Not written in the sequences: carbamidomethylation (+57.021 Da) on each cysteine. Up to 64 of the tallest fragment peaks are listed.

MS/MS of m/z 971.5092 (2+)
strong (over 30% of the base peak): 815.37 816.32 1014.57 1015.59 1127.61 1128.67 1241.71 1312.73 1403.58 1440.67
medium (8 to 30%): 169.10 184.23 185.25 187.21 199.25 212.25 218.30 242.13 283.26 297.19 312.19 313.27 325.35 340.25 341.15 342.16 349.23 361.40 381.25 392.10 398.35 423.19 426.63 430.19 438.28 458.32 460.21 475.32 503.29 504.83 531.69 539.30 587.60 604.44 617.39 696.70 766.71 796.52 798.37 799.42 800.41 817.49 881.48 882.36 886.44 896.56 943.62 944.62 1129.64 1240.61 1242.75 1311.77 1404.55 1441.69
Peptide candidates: {"GGGPAYQAILAQPSGTLQGR": 0.90}
PTMs: none
Chemical formula: C84H136N26O27
Calculated monoisotopic mass: 1941.0068 Da
Error: -1.5 ppm
Matched intensity: 37%
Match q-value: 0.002
Measured neutral mass: 1941.004 Da
Stretches of unproven order: G1-A5, Q7-A8, Q12-R20
Assigned peaks: a(5) (312.19), b(5) (340.25), a(6) (475.32), b(6) (503.29), b(9)-17 or y(8)-17 (798.37), y(8) or b(9) (815.37), y(9) (943.62), y(10) (1014.57), y(10) 13C (1015.59), y(11) (1127.61), y(11) 13C (1128.67), y(12) (1240.61), y(13) or b(14) (1311.77)

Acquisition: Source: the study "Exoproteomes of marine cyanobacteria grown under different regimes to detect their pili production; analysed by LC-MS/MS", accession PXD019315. Source organism: Synechococcus sp. The study asks whether a type IV pilus helps marine picocyanobacteria stay suspended in the water column. Exoproteomes and cellular proteomes of wild-type Synechococcus sp. WH7803 were compared with a pili deletion mutant grown in ASW medium under optimal conditions. Sample details: strain: WH7803; genotype: wild type; medium: ASW medium. Digestion protease: trypsin. Mass spectrometer Orbitrap Fusion, fragmentation HCD. Fragment tolerance: 0.5 m/z.